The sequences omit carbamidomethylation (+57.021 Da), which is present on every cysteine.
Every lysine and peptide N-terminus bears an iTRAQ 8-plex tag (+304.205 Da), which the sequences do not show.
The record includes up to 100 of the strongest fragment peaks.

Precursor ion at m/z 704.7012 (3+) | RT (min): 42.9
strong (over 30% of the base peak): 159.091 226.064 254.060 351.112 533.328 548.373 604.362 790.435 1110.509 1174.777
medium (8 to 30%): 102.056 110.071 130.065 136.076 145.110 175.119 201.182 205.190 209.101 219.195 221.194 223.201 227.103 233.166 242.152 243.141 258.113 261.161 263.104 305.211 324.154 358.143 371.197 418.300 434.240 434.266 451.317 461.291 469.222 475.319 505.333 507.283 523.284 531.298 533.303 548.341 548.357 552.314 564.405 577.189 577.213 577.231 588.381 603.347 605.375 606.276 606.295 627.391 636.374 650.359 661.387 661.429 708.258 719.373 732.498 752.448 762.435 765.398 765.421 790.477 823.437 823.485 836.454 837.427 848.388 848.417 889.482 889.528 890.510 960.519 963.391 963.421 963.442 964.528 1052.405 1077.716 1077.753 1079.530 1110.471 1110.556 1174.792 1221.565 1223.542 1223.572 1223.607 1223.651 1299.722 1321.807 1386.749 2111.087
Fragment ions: 175.119: y1+ +R, 469.222: y3+ +YM, 606.276: y4+ +H, 719.373: y5+ +I, 848.417: y6+ +E, 963.442: y7+ +D, 1110.509: y8+ +F, 1223.572: y9+ +I, 533.328: b2+ +EV, 604.362: b3+ +A, 790.435: b4+ +W, 505.333: a2+, 102.056: imm E, 110.071: imm H, 136.076: imm Y, 159.091: imm W, 305.211: whole tag
Peptide candidates:
1. EVAWVIFDEIHYMR (confidence 99%)
Chemical formula: C92[13C]7H146N23[15N]O25S
Calculated monoisotopic mass: 2111.0817 Da
Cleavages seen: 11 of 13
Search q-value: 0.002
From protein: Mtr4 exosome RNA helicase (MTREX, A0ABI7Z826)
Precursor neutral mass: 2111.082 Da

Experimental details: The sample under study is from Felis catus. Sample details: time: 7 days post-infection. Digestion of the proteins employed trypsin. The instrument in this experiment was TripleTOF 5600.